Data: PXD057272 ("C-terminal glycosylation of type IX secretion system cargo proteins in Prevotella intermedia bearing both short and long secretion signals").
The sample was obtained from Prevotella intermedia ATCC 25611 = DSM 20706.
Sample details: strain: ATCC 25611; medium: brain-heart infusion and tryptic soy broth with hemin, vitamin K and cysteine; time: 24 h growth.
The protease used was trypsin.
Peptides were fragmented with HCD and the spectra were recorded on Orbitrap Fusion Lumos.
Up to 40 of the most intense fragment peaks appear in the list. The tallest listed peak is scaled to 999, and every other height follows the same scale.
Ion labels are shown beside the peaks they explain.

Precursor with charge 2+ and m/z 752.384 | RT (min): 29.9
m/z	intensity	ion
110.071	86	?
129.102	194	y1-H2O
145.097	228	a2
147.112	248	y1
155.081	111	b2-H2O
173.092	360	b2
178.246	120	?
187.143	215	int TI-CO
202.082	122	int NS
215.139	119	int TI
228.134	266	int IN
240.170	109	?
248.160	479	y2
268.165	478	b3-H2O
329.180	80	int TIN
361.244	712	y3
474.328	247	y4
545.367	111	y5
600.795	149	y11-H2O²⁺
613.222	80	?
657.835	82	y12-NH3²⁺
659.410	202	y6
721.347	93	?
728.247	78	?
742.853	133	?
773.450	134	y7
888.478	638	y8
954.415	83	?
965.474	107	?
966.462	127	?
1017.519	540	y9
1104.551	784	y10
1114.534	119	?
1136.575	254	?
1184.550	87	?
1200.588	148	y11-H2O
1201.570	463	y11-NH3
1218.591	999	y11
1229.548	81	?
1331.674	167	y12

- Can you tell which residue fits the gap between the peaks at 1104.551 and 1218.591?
  With a residue mass of 114.043, asparagine (N) matches the gap of 114.040.

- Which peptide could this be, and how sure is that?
  1) ATINSEDNNAILTK - 99%

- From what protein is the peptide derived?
  Peptidase (PIOMA14_II_0413, A0A0S3UN39), residues 74 to 87 (not unique: other genes encoding it, 1).

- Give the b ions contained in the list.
  b2.

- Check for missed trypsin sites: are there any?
  Missed cleavages: none.